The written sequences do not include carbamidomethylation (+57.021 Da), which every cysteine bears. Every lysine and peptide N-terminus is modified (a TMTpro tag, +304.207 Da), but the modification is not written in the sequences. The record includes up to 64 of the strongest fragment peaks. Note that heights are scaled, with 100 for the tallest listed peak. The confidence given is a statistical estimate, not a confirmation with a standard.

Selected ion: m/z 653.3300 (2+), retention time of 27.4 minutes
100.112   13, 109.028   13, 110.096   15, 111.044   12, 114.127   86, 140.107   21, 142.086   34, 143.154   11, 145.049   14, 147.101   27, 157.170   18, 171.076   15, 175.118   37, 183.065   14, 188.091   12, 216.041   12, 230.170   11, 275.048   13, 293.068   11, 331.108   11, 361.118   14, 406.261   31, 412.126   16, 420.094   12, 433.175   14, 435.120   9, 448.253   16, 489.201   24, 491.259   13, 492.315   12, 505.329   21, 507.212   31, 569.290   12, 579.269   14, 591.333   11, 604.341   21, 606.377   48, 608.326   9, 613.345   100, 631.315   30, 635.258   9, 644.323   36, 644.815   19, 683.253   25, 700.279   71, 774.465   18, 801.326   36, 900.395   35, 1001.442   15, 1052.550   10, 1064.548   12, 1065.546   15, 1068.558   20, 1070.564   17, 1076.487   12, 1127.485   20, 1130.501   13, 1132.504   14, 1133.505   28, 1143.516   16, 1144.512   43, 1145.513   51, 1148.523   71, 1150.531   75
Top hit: TVTPAY(ph)NR
Confidence: 99%
Lower-ranked matches: -
Modifications: phosphorylation on Y6
Chemical formula: C48[13C]7H90N13[15N]2O19P
Monoisotopic mass: 1304.6451 Da
Precursor error: +0.3 ppm
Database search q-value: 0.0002
Protein's organism: Homo sapiens
Measured neutral mass: 1304.645 Da
Order taken from the database: P4-A5, Y6-N7
Interpreted peaks:
100.112   13 = unknown, 109.028   13 = unknown, 110.096   15 = unknown, 111.044   12 = unknown, 114.127   86 = unknown, 140.107   21 = unknown, 142.086   34 = unknown, 143.154   11 = unknown, 145.049   14 = unknown, 147.101   27 = unknown, 157.170   18 = unknown, 171.076   15 = unknown, 175.118   37 = y1, 183.065   14 = unknown, 188.091   12 = unknown, 216.041   12 = imm Y(ph), 230.170   11 = unknown, 275.048   13 = unknown, 293.068   11 = unknown, 331.108   11 = unknown, 361.118   14 = unknown, 406.261   31 = b1, 412.126   16 = PAY(ph) internal, 420.094   12 = unknown, 433.175   14 = unknown, 435.120   9 = unknown, 448.253   16 = unknown, 489.201   24 = unknown, 491.259   13 = unknown, 492.315   12 = unknown, 505.329   21 = b2, 507.212   31 = unknown, 569.290   12 = unknown, 579.269   14 = unknown, 591.333   11 = unknown, 604.341   21 = precursor-H3PO4++, 606.377   48 = b3, 608.326   9 = unknown, 613.345   100 = unknown, 631.315   30 = unknown, 635.258   9 = unknown, 644.323   36 = precursor-H2O++, 644.815   19 = precursor-NH3++, 683.253   25 = y5-NH3, 700.279   71 = y5, 774.465   18 = b5, 801.326   36 = y6, 900.395   35 = y7, 1001.442   15 = unknown, 1052.550   10 = unknown, 1064.548   12 = unknown, 1065.546   15 = unknown, 1068.558   20 = unknown, 1070.564   17 = unknown, 1076.487   12 = unknown, 1127.485   20 = unknown, 1130.501   13 = unknown, 1132.504   14 = unknown, 1133.505   28 = unknown, 1143.516   16 = unknown, 1144.512   43 = unknown, 1145.513   51 = unknown, 1148.523   71 = unknown, 1150.531   75 = unknown

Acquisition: Taxon: Homo sapiens. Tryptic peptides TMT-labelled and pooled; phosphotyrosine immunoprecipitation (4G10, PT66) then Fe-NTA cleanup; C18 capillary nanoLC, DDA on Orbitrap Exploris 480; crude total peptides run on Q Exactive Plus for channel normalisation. The sample: strain: Panc 04.03; material: pancreatic cancer cells. The sample was digested using trypsin. The measurements used Orbitrap Exploris 480 as the mass spectrometer and HCD for fragmentation.